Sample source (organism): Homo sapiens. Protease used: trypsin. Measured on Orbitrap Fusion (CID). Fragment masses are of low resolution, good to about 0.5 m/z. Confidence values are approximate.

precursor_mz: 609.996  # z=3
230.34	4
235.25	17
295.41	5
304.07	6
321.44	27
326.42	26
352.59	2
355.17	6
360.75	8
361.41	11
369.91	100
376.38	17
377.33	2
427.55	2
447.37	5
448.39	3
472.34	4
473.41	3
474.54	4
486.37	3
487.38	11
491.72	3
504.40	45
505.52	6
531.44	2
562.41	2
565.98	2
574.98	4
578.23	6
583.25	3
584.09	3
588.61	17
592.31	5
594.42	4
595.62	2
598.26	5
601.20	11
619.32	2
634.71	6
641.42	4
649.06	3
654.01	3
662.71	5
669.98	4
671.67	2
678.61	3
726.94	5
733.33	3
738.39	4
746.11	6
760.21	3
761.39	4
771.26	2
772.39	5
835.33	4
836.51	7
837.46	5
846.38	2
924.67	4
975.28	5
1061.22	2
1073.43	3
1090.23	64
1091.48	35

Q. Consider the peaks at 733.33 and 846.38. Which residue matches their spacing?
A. They sit 113.05 apart, and that matches leucine or isoleucine (L/I) (residue mass 113.08).

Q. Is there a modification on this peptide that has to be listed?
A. Yes. What should be reported: a TMT 6/10/11-plex tag on the N-terminus and a TMT 6/10/11-plex tag on K11.

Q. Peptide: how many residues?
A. The peptide is 11 residues long.

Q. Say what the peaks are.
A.
376.38  y1 +K[TMT6plex]
504.40  y2 +Q
641.42  y3 +H
321.44  y3 2+
738.39  y4 +P
369.91  y4 2+
472.34  b2 +[TMT6plex]-NQ
619.32  b3 +F
733.33  b4 +N
846.38  b5 +L
726.94  b10 2+
487.38  y2-NH3
601.20  b3-H2O
377.33  y1 isotope
505.52  y2 isotope

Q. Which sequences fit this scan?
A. [TMT6plex]-NQFNLEDPHQK[TMT6plex], 0.99